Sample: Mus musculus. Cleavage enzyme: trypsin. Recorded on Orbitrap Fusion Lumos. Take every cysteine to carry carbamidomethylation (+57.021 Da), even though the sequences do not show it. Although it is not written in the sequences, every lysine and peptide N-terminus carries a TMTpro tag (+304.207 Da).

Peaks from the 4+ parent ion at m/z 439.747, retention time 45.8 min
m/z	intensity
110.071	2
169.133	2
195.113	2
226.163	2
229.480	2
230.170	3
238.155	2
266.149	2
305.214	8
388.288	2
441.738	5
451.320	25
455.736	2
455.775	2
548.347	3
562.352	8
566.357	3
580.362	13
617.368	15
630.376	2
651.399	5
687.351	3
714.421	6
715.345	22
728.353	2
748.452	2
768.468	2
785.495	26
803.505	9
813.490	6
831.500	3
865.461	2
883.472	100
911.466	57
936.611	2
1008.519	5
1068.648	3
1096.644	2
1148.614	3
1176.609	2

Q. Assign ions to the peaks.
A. 195.113 internal PP; 226.163 y1++; 266.149 internal PPA; 305.214 cleaved tag; 451.320 y1; 455.775 b6-H3PO4++; 548.347 b2; 562.352 y2-H2O; 580.362 y2; 617.368 b3-H3PO4; 651.399 y3; 687.351 a3; 714.421 b4-H3PO4; 715.345 b3; 748.452 y4; 813.490 b5-H3PO4; 883.472 a5; 911.466 b5; 1008.519 b6; 1148.614 a8; 1176.609 b8

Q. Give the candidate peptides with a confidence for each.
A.
  SRS(+79.97)PVPPAEK [confident, 98%]

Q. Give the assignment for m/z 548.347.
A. The signal at m/z 548.347 corresponds to b2, namely the first 2 residues (SR), charge 1+.

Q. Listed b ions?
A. b2, b3, b5, b6 and b8.

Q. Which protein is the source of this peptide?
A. Nuclear receptor corepressor 2 (Ncor2, Q9WU42), residues 1021 to 1030.